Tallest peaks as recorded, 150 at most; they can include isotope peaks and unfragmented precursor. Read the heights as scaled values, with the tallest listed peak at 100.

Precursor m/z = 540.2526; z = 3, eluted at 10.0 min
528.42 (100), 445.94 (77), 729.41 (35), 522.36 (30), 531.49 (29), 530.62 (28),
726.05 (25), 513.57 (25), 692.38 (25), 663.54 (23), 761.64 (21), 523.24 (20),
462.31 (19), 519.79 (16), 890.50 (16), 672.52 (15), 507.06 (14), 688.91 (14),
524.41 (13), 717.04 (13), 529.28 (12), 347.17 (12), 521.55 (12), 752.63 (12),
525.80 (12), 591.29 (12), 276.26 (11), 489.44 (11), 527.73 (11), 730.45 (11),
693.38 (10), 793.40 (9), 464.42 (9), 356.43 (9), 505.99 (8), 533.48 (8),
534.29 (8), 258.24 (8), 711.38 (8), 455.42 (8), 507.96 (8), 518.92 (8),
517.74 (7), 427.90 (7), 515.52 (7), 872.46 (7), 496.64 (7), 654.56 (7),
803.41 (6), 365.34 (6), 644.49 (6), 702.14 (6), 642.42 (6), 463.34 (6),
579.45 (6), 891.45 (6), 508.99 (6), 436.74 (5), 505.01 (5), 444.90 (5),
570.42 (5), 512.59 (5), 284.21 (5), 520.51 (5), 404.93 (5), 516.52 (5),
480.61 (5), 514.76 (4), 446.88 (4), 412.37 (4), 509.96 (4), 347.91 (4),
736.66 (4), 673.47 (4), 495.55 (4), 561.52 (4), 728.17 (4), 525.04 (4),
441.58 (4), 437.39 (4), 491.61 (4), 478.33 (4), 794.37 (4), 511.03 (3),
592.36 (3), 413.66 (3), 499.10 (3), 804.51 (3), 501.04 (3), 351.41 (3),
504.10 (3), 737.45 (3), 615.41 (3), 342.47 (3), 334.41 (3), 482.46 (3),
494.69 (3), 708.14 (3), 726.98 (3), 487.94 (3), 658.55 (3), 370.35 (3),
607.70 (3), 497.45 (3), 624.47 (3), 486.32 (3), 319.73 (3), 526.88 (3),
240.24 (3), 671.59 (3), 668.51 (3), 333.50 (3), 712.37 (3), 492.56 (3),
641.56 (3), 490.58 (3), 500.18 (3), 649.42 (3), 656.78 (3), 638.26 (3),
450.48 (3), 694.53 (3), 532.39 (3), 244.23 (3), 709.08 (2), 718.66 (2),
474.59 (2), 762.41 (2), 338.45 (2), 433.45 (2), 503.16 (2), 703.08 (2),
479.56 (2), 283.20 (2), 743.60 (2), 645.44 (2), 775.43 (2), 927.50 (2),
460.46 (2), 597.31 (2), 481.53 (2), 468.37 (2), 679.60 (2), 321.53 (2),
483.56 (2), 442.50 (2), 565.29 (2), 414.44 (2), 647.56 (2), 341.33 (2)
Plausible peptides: {"PADKETSPTTEGEEK": 0.99}
Mods: none
Molecular formula: C66H107N17O30
Calculated monoisotopic mass: 1617.7370 Da
Error: -0.6 ppm
Matched intensity: 34%
Backbone bonds with an ion: 11 of 14
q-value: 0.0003
Observed mass: 1617.736 Da
Residues the ladder does not order: E5-T6, G12-E13, E14-K15
Matched peaks:
258.24  y2-H2O
276.26  y2
284.21  b3
356.43  b7-H2O 2+
412.37  b4
445.94  y8 2+
455.42  b9-H2O 2+
462.31  y4
463.34  y4 isotope
464.42  b9 2+
489.44  y9 2+
505.99  b10-H2O 2+
591.29  y5
592.36  y5 isotope
642.42  b6
663.54  b13-H2O 2+
672.52  b13 2+
692.38  y6
693.38  y6 isotope
726.05  y13 2+
729.41  b7
730.45  b7 isotope
761.64  y14 2+
793.40  y7
794.37  y7 isotope
890.50  y8
891.45  y8 isotope
927.50  b9

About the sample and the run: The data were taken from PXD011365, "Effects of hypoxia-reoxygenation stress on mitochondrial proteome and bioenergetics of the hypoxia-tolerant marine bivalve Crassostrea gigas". The analysed material came from Magallana gigas. Recorded for this sample: material: gill mitochondria; extract: phosphoprotein-enriched mitochondrial proteins. The protease used was trypsin. The technique used to fragment the peptides was CID. Fragment m/z values are accurate only to about 0.5.